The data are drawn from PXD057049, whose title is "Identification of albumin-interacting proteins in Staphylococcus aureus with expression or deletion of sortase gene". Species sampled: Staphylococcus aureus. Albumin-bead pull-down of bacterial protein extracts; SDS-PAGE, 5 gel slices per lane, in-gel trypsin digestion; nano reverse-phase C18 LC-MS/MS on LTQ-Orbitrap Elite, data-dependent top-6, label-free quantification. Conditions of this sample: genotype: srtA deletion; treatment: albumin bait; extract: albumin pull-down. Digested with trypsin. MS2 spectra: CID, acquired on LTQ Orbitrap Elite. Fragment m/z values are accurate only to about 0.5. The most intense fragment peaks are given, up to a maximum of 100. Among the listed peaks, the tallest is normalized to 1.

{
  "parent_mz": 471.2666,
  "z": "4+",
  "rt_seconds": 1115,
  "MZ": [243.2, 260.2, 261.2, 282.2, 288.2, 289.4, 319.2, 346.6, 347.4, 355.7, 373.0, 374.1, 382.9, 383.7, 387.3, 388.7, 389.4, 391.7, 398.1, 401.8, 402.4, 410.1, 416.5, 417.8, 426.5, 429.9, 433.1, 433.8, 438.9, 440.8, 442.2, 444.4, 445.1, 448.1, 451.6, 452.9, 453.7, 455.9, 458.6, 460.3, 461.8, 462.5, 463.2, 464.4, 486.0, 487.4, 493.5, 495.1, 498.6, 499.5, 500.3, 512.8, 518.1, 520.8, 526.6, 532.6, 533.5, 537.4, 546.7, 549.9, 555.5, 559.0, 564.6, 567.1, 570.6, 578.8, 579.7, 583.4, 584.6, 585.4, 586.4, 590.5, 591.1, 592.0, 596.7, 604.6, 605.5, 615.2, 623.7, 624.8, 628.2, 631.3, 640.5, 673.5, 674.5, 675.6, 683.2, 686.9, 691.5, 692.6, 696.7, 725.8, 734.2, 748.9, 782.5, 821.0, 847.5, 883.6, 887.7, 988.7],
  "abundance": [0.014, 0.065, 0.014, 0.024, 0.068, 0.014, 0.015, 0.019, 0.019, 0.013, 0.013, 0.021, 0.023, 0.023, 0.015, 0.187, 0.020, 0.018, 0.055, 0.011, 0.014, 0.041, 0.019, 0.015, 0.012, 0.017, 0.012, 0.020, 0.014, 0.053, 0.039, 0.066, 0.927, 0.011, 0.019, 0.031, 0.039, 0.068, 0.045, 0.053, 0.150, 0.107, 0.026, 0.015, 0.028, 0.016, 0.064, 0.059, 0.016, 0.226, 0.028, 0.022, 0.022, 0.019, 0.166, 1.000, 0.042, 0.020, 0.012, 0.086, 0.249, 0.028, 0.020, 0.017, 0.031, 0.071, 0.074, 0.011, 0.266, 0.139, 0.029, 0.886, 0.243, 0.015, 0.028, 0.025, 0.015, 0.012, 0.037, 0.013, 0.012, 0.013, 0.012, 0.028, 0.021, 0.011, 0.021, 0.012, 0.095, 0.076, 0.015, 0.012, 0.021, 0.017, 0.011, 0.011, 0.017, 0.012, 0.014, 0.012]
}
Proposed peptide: LC[+71.0371]VLHEKTPVSEKVTK, 75% / anything else, 25%
What each peak is:
691.5  y6+
444.4  y8++ +PV
559.0  y10++ +KT
461.8  y12+++ +HE
499.5  y13+++ +L
532.6  y14+++ +V
590.5  y15+++ +C[+71.0371]
288.2  b2+ +LC[+71.0371]
549.9  y10-H2O++
260.2  a2+